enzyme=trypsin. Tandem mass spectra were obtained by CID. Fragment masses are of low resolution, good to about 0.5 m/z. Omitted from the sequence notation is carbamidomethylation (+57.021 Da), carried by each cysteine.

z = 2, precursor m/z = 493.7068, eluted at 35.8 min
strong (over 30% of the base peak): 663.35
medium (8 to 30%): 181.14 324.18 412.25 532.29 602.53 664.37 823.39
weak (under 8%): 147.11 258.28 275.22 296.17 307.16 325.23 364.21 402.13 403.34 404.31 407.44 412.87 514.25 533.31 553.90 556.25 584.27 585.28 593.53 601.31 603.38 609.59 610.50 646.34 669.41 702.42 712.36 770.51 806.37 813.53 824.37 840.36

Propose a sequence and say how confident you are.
{"YCMEQGAK": 0.99}

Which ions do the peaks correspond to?
  147.11 y1
  275.22 y3
  296.17 a2
  307.16 b2-NH3
  324.18 b2
  403.34 y4
  404.31 y4 M+1
  412.25 y7²⁺
  532.29 y5
  533.31 y5 M+1
  584.27 b4
  663.35 y6
  664.37 y6 M+1
  823.39 y7
  824.37 y7 M+1
  840.36 b7

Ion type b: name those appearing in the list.
b2, b4 and b7.

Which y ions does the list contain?
y1, y3, y4, y5, y6 and y7.

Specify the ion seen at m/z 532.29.
Ion y5 is the peak at m/z 532.29: the last 5 residues (EQGAK), charge 1+.